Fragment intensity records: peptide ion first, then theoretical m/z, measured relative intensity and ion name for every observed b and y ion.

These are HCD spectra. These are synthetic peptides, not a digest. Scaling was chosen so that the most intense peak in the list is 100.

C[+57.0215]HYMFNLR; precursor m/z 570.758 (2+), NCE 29
(843.418;100) = y6
(298.097;61) = b2
(680.355;41) = y5
(490.742;33) = y7++
(461.160;19) = b3
(549.314;15) = y4
(175.119;6) = y1
(402.246;4) = y3
(592.201;3) = b4
(288.203;2) = y2
(980.477;2) = y7
(739.269;1) = b5

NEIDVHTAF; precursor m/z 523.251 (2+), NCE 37
(166.086;100) = y1
(244.093;33) = b2
(475.230;22) = y4
(689.325;16) = y6
(574.298;7) = y5
(802.409;5) = y7

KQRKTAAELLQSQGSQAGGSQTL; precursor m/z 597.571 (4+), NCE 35
(570.348;100) = b10++
(513.806;82) = b9++
(634.378;65) = b11++
(132.102;45) = y1
(233.150;41) = y2
(677.894;20) = b12++
(741.923;19) = b13++
(457.264;18) = b8++
(770.434;14) = b14++
(913.521;13) = b8
(813.950;11) = b15++
(877.979;11) = b16++
(1139.690;8) = b10
(423.254;6) = b11+++
(452.265;6) = b12+++
(392.743;5) = b7++
(1026.605;5) = b9
(542.969;4) = b15+++
(609.334;4) = b17+++
(970.519;4) = b19++
(380.568;3) = b10+++
(585.655;3) = b16+++
(633.320;3) = y7
(676.359;3) = b20+++
(713.442;3) = b6
(357.224;2) = b6++
(361.208;2) = y3
(413.262;2) = b3
(494.951;2) = b13+++
(647.348;2) = b19+++
(848.411;2) = y9
(1267.748;2) = b11

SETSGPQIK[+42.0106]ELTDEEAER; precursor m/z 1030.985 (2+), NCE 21
(800.378;100) = b8
(1261.591;69) = y10
(922.947;64) = y16++
(1091.485;45) = y9
(872.423;43) = y15++
(828.907;41) = y14++
(849.358;33) = y7
(962.443;30) = y8
(970.484;29) = b9
(1212.611;20) = b11
(1374.675;19) = y11
(633.284;17) = y5
(748.311;17) = y6
(375.199;16) = y3
(504.241;7) = y4
(1599.786;7) = y13
(1656.807;7) = y14
(687.294;6) = b7
(1099.527;6) = b10
(1313.658;6) = b12
(175.119;5) = y1

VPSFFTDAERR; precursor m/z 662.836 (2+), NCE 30
(613.302;100) = y10++
(531.300;36) = y4
(175.119;32) = y1
(331.220;28) = y2
(794.372;20) = b7
(564.775;16) = y9++
(1150.553;12) = b10
(197.128;8) = b2
(521.259;8) = y8++
(994.452;8) = b9
(284.160;4) = b3
(1128.543;4) = y9

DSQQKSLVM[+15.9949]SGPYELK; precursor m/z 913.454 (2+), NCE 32
(1239.629;100) = y11
(793.409;84) = y7
(260.197;83) = y2
(940.444;67) = y8
(706.377;62) = y6
(1039.513;60) = y9
(459.183;59) = b4
(649.356;50) = y5
(331.125;49) = b3
(674.310;48) = b6
(147.113;45) = y1
(886.463;44) = b8
(787.394;34) = b7
(1367.724;34) = y12
(1152.597;30) = y10
(389.239;29) = y3
(684.366;23) = y12++
(203.066;22) = b2
(855.940;18) = y15++
(587.278;17) = b5
(1033.498;12) = b9
(1120.530;10) = b10
(748.395;9) = y13++
(1495.782;9) = y13
(552.303;6) = y4
(783.859;6) = b14++
(1566.710;6) = b14

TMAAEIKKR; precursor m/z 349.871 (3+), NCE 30
(408.259;100) = y7++
(372.740;60) = y6++
(544.393;50) = y4
(431.309;48) = y3
(175.119;47) = y1
(673.436;43) = y5
(744.473;27) = y6
(303.214;25) = y2
(473.779;22) = y8++
(272.700;21) = y4++
(815.510;15) = y7
(337.221;12) = y5++
(233.095;7) = b2
(216.158;2) = y3++

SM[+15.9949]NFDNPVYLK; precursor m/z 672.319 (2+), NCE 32
(1109.563;100) = y9
(235.075;85) = b2
(423.260;75) = y3
(619.381;75) = y5
(848.451;62) = y7
(147.113;49) = y1
(260.197;47) = y2
(733.424;42) = y6
(995.520;41) = y8
(349.118;38) = b3
(496.186;12) = b4
(725.256;7) = b6
(611.213;6) = b5
(522.329;5) = y4
(921.377;4) = b8
(1084.440;3) = b9

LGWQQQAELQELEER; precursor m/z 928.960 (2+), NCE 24
(1116.553;100) = y9
(1045.516;70) = y8
(1372.670;69) = y11
(1244.612;68) = y10
(916.473;65) = y7
(803.389;58) = y6
(675.331;45) = y5
(433.204;44) = y3
(485.251;44) = b4
(843.908;42) = y13++
(546.288;33) = y4
(613.309;33) = b5
(304.162;29) = y2
(741.368;29) = b6
(750.868;25) = y12++
(357.192;24) = b3
(812.405;24) = b7
(941.448;23) = b8
(1054.532;20) = b9
(175.119;15) = y1
(1182.590;11) = b10
(1500.729;11) = y12
(1311.633;10) = b11
(872.418;9) = y14++
(1424.717;9) = b12
(686.839;4) = y11++
(1553.759;4) = b13
(1682.802;2) = b14
(171.113;1) = b2